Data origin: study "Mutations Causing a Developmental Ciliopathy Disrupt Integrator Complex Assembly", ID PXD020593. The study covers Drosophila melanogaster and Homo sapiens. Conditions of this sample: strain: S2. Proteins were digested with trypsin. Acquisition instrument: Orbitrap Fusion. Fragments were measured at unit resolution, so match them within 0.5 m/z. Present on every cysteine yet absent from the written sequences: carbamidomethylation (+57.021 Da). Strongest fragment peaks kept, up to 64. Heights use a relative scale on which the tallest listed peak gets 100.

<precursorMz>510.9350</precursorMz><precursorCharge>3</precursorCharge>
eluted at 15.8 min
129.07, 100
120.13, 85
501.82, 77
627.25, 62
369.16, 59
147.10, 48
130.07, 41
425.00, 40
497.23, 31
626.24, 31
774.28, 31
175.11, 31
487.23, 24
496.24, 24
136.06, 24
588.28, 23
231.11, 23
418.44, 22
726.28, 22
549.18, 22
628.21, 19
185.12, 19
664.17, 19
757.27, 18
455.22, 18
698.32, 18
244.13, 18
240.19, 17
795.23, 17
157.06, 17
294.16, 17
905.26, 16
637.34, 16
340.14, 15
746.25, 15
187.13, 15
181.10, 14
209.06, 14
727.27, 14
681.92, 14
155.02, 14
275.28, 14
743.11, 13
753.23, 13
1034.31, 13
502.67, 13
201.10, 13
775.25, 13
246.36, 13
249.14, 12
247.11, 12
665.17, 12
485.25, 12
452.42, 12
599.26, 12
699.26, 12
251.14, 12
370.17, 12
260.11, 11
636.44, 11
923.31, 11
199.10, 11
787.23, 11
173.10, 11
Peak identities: 175.11 y1; 369.16 y3; 185.12 y3++; 497.23 y4; 626.24 y5; 496.24 b4; 627.25 b5; 774.28 b6; 1034.31 b8; 157.06 y1-H2O; 129.07 a1; 599.26 a5; 249.14 y4++ or b4++; 757.27 y6 or b6-NH3; 120.13 immonium F; 370.17 y3 M+1; 628.21 b5 M+1; 775.25 b6 M+1
Match: RPIEMFMEKPPR, 99%
Theoretical neutral mass: 1529.7847 Da | Error: -1.0 ppm | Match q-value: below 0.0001